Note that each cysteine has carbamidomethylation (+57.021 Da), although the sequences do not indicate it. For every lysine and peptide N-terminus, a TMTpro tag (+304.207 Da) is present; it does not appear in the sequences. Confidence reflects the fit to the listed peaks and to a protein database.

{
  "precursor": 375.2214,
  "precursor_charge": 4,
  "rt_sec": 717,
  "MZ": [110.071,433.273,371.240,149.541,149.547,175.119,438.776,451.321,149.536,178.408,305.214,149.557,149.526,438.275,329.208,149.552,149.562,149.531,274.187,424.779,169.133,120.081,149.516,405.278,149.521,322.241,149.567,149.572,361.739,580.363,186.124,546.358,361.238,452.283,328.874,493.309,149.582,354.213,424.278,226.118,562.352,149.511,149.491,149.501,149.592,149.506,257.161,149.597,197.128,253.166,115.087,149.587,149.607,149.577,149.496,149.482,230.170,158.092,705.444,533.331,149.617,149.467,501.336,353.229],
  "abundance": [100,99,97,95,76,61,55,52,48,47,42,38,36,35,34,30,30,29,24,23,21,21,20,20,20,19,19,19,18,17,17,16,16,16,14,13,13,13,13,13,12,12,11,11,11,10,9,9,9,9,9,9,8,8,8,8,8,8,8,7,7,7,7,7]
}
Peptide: FLRPGHDPVR (prob. 98%)
PTMs: only the fixed ones
Formula: C62[13C]7H109N19[15N]2O16
Monoisotopic mass: 1496.8537 Da
Error: +1.9 ppm
Intensity explained: 29%
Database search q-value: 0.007
Ion assignments: 110.071 -> imm. H | 120.081 -> imm. F | 158.092 -> y1-NH3 | 175.119 -> y1 | 186.124 -> y3 2+ | 257.161 -> y2-NH3 | 274.187 -> y2 | 305.214 -> intact tag | 353.229 -> y3-H2O | 354.213 -> y3-NH3 | 361.238 -> b3 2+ | 371.240 -> y3 | 438.275 -> b5 2+ | 452.283 -> b1

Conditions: Biological source: Homo sapiens. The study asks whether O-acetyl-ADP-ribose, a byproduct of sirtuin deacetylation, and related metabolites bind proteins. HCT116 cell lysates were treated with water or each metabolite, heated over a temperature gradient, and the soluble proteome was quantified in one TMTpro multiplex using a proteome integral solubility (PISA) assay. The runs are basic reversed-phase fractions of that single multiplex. Recorded for this sample: strain: HCT116; material: cell lysate; extract: soluble fraction after 48-58 °C heat gradient; multiplexed treatments: water control, O-acetyl-ADP-ribose, ADP-ribose, nicotinamide, NAD, AMP (1 mM each). Proteins were digested with trypsin. Acquired on Orbitrap Fusion Lumos with HCD.